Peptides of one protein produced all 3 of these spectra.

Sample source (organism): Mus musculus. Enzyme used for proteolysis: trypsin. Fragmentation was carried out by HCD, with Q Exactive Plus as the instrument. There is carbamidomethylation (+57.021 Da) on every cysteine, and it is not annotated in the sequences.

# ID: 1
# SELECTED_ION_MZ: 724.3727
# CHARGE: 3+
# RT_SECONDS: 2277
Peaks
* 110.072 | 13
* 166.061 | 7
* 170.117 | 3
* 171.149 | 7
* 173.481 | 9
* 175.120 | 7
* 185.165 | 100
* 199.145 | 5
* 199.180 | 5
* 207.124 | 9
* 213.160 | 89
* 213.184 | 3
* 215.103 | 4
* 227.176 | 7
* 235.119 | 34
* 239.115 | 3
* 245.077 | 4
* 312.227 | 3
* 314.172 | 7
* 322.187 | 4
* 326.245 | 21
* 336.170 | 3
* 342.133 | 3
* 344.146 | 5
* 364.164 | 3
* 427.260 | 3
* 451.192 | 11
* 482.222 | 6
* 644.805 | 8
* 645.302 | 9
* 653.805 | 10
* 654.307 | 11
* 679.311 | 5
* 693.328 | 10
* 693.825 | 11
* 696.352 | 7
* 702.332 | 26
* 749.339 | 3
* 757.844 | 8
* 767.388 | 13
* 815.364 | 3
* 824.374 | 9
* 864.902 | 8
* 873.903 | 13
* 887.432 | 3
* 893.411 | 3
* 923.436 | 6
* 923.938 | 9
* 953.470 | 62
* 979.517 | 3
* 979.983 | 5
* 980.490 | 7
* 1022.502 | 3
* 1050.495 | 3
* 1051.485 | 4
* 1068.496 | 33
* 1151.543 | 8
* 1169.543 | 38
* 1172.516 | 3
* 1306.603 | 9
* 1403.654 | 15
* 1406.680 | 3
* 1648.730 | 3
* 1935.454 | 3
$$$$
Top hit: VLLVVDEPHTDWAK[hydroxyisobutyryl]CFR (90%)
Assignments:
175.120 y1+
322.187 y2+
482.222 y3+
696.352 y4+
767.388 y5+
953.470 y6+
1068.496 y7+
1169.543 y8+
1306.603 y9+
653.805 y9++
1403.654 y10+
702.332 y10++
824.374 y12++
873.903 y13++
923.436 y14++
979.983 y15++
213.160 b2+
326.245 b3+
1050.495 y7-H2O+
1151.543 y8-H2O+
644.805 y9-H2O++
693.328 y10-H2O++
693.825 y10-NH3++
757.844 y11-H2O++
815.364 y12-H2O++
864.902 y13-H2O++
185.165 a2+
171.149 int VV-CO
199.145 int VV
199.180 int LL-CO
207.124 int PH-CO
215.103 int VD
227.176 int LL
235.119 int PH
239.115 int HT
245.077 int DE
312.227 int LVV
314.172 int VVD
336.170 int PHT
342.133 int DEP
344.146 int VDE
364.164 int EPH
427.260 int LVVD
451.192 int PHTD
110.072 H immonium
645.302 y9-H2O++ 13C
654.307 y9++ 13C
923.938 y14++ 13C
980.490 y15++ 13C

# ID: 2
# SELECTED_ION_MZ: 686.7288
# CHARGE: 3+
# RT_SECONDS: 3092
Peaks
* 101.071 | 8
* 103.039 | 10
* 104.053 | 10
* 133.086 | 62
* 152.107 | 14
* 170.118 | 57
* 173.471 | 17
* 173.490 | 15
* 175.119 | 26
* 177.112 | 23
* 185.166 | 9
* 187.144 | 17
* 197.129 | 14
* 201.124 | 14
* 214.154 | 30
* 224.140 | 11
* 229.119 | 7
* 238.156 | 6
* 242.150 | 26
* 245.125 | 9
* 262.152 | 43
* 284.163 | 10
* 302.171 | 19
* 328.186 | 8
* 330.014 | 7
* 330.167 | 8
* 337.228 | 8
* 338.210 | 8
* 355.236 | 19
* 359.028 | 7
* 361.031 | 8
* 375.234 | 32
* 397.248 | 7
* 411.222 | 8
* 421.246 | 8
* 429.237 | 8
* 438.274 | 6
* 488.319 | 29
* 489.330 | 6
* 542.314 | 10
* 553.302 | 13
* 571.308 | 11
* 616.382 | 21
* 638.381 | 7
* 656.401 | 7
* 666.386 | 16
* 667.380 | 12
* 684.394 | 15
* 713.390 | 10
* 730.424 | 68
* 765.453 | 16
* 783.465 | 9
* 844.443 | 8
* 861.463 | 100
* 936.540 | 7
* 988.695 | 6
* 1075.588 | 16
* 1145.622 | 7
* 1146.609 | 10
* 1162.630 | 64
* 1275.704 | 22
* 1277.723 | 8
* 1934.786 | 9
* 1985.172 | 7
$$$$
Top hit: QLITDLVISK[hydroxyisobutyryl]MNQLLSR (90%)
Assignments:
175.119 y1+
262.152 y2+
375.234 y3+
488.319 y4+
616.382 y5+
730.424 y6+
861.463 y7+
1075.588 y8+
1162.630 y9+
1275.704 y10+
242.150 b2+
355.236 b3+
571.308 b5+
684.394 b6+
783.465 b7+
245.125 y2-NH3+
713.390 y6-NH3+
844.443 y7-NH3+
224.140 b2-H2O+
337.228 b3-H2O+
338.210 b3-NH3+
438.274 b4-H2O+
553.302 b5-H2O+
666.386 b6-H2O+
765.453 b7-H2O+
101.071 a1+
214.154 a2+
656.401 a6+
201.124 int IS
229.119 int DL
284.163 int SK[hydroxyisobutyryl]-H2O
302.171 int SK[hydroxyisobutyryl]
328.186 int DLV
330.167 int ITD
429.237 int TDLV
104.053 M immonium

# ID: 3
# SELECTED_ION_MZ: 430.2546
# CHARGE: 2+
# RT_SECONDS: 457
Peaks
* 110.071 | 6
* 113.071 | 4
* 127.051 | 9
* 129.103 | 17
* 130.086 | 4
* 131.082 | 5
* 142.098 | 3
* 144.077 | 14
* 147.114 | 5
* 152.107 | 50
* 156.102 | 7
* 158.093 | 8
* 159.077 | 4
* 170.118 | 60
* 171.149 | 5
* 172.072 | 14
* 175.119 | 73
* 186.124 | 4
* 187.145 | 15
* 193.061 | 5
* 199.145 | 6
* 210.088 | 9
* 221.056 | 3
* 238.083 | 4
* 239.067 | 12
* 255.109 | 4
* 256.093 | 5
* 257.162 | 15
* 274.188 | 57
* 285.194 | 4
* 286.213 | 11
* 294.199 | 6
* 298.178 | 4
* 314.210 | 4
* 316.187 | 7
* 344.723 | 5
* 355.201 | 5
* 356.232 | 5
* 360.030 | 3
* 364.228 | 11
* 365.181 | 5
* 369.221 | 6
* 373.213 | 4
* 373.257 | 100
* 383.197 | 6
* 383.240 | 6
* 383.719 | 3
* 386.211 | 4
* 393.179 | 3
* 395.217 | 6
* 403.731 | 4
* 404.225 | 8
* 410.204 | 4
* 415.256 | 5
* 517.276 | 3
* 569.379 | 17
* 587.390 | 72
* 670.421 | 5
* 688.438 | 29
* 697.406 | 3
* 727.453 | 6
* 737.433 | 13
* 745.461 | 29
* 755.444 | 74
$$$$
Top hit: NGTK[hydroxyisobutyryl]VVR (90%)
Assignments:
175.119 y1+
274.188 y2+
373.257 y3+
587.390 y4+
294.199 y4++
688.438 y5+
344.723 y5++
745.461 y6+
172.072 b2+
158.093 y1-NH3+
257.162 y2-NH3+
356.232 y3-NH3+
569.379 y4-H2O+
670.421 y5-H2O+
727.453 y6-H2O+
364.228 y6-H2O++
255.109 b3-H2O+
256.093 b3-NH3+
144.077 a2+
131.082 int GT-CO
159.077 int GT
171.149 int VV-CO
199.145 int VV
286.213 int K[hydroxyisobutyryl]V-CO
298.178 int TK[hydroxyisobutyryl]-H2O
314.210 int K[hydroxyisobutyryl]V
316.187 int TK[hydroxyisobutyryl]
415.256 int TK[hydroxyisobutyryl]V

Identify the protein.
Synapsin-2 (Syn2, Q64332).

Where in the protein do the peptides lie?
VLLVVDEPHTDWAKCFR (116-132), NGTKVVR (171-177), QLITDLVISKMNQLLSR (405-421).

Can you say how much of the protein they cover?
Coverage: 41 of 586 residues, 7%.